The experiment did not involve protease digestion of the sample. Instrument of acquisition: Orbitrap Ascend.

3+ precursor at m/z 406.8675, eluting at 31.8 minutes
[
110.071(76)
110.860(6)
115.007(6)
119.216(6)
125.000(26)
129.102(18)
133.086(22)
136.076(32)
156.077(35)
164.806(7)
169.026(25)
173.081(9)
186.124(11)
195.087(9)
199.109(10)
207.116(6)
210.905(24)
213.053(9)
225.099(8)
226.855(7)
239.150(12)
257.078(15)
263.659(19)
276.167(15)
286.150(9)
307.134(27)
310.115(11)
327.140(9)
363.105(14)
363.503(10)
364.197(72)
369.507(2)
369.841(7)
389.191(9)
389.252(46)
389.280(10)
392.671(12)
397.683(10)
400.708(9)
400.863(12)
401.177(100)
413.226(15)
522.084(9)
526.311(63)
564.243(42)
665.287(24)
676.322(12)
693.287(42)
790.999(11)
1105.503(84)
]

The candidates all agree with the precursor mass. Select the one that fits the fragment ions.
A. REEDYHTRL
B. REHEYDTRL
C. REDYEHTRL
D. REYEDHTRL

The answer is C. Matched b and y ions stand at 5 for A, 2 for B, 7 for C and 5 for D.

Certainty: firm
Fragment matches:
m/z 389.252: y_3 +TRL
m/z 526.311: y_4 +H
m/z 263.659: y_4^2+
m/z 286.150: b_2 +RE
m/z 401.177: b_3 +D
m/z 564.243: b_4 +Y
m/z 693.287: b_5 +E
m/z 186.124: y_3-18^2+
m/z 400.708: y_6-18^2+
m/z 665.287: a_5
m/z 400.863: prec-18^3+
m/z 110.071: immonium H
m/z 136.076: immonium Y